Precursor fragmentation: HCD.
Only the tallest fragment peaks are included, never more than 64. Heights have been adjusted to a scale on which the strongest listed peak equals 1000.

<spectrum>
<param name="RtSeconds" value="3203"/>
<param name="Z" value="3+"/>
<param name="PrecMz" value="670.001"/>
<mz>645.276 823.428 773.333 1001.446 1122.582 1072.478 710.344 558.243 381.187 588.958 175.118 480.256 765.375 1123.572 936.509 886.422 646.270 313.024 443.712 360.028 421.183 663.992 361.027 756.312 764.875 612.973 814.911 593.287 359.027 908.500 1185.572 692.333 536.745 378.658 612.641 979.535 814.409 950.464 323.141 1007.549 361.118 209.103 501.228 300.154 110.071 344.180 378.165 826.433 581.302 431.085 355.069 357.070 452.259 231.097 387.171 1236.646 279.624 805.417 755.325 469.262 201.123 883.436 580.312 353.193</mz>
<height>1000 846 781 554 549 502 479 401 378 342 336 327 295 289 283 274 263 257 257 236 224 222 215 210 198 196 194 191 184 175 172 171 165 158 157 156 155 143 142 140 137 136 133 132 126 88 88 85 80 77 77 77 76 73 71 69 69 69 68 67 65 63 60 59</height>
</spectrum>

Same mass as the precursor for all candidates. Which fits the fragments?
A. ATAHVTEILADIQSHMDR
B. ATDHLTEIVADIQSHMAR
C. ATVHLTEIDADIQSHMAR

(A)
Per candidate, the matched b and y ions number 26 for A, 1 for B and 1 for C.

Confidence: very strong
Ion assignments: y1 = 175.118, y3 = 421.183, y4 = 558.243, y4++ = 279.624, y5 = 645.276, y5++ = 323.141, y6 = 773.333, y6++ = 387.171, y7 = 886.422, y7++ = 443.712, y8 = 1001.446, y8++ = 501.228, y9 = 1072.478, y9++ = 536.745, y10 = 1185.572, y10++ = 593.287, y13++ = 764.875, y14++ = 814.409, y15+++ = 588.958, y16+++ = 612.641, b4 = 381.187, b5 = 480.256, b6 = 581.302, b7 = 710.344, b8 = 823.428, b9 = 936.509, b10 = 1007.549, b11 = 1122.582, y6-H2O = 755.325, y6-NH3 = 756.312, y6-H2O++ = 378.165, y6-NH3++ = 378.658, b7-H2O = 692.333, b8-H2O = 805.417, a4 = 353.193, a5 = 452.259, precursor-H2O+++ = 663.992, VT internal = 201.123, AH internal = 209.103, TE internal = 231.097, LAD internal = 300.154, TEI internal = 344.180, imm. H = 110.071, y16+++ isotope = 612.973, y13++ isotope = 765.375, y14++ isotope = 814.911